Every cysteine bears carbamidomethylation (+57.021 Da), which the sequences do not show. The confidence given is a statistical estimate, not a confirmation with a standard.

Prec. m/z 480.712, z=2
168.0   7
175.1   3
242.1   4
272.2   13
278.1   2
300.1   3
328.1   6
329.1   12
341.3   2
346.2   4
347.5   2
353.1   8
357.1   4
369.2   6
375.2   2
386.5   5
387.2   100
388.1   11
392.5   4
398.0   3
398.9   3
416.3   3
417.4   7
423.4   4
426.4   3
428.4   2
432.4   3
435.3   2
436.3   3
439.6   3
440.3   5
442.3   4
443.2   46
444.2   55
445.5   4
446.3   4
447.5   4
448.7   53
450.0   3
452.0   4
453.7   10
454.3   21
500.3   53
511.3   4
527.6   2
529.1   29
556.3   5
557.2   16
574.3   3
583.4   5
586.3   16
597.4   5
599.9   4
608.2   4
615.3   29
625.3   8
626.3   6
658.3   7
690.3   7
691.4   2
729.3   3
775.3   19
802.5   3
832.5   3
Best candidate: QGCDIS(fo)PR, high
Mods: formylation on S6
Formula: C37H61N13O15S
Cleavages seen: 6 of 7
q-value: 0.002
Marked peaks: {"y1": 175.1, "y2": 272.2, "y3": 387.2, "y4": 500.3, "y5": 615.3, "y6": 775.3, "b3": 346.2, "b5": 574.3, "y3-18": 369.2, "y5-18": 597.4, "b2-18": 168.0, "b3-18": 328.1, "b3-17": 329.1, "b4-18": 443.2, "b4-17": 444.2, "b5-18": 556.3, "b5-17": 557.2, "y3 isotope": 388.1}

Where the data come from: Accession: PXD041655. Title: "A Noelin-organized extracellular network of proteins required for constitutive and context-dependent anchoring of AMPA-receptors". The study's record names Mus musculus and Rattus norvegicus. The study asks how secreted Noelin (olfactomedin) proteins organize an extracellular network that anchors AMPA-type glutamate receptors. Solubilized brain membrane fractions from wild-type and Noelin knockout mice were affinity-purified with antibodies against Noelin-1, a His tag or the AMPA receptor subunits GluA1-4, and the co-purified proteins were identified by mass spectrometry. Sample details: method: Orbitrap Elite, nanoLC-MS/MS, CID top-10, positive; genotype: Noelin-1/2/3 triple knockout; treatment: affinity purification with anti-GluA1-4 antibody mix. Proteins were subjected to digestion with trypsin. For these spectra the fragmentation method was CID. Expect fragment mass errors of up to 0.5 m/z.